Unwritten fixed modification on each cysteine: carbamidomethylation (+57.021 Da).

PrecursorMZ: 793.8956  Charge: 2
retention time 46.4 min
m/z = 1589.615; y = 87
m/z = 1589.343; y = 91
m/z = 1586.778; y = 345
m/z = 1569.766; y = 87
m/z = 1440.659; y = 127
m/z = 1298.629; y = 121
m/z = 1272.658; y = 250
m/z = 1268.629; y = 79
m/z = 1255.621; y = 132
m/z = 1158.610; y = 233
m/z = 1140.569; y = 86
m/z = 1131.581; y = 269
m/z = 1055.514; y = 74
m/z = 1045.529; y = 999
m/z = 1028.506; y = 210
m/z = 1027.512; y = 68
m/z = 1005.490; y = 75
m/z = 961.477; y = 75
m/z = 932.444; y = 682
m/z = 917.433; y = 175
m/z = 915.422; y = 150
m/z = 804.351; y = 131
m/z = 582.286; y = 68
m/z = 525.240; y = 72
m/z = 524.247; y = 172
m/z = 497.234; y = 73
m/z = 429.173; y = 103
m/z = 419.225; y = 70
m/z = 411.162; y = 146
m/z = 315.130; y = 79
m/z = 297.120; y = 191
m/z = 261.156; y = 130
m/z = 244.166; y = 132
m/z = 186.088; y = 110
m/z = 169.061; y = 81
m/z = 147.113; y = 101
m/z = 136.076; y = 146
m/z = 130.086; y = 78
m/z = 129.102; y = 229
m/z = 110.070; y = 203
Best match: not identified

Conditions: Sample from Schistosoma mansoni. Sample conditions: material: esophageal fragment; time: adult, 45 days after mouse infection. enzyme=trypsin.